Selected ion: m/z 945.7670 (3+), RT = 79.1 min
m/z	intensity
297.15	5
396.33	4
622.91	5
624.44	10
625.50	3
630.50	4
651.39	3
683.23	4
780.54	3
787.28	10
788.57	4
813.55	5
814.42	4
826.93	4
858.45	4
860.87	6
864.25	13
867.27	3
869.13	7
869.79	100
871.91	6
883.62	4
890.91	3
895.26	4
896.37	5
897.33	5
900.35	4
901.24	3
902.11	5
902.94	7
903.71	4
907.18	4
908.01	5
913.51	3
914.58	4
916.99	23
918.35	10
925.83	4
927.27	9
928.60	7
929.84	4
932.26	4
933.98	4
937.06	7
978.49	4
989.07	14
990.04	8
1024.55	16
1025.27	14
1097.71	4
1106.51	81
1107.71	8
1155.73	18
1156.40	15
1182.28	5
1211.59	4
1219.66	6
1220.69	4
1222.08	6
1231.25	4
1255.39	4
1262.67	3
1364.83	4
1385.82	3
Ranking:
1. LDPAQVYASGPN(deam)AWDTAVHDASEEYK, 0.40
2. LDPAQVYASGPNAWDTAVHDASEEYK isolated at M+1, 0.40
3. another sequence or form, 0.20
Deamidation and a 13C precursor both add about 1 Da.
Peak annotations (first sequence): b6 624.44, b6 isotope 625.50, b7 787.28, b8 858.45, y15 2+ 869.13, y24 3+ 869.79, b9-H2O 927.27, y8 978.49, b19-H2O 2+ 989.07, y19 2+ 1025.27, y20 2+ 1106.51, y21 2+ 1155.73

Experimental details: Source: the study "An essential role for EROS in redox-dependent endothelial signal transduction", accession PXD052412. Sample source (organism): Homo sapiens. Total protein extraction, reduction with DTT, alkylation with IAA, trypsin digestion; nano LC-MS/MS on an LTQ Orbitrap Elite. The peptides result from digestion with trypsin. Spectra from LTQ Orbitrap Elite, fragmentation method CID. Fragments were measured at unit resolution, so match them within 0.5 m/z.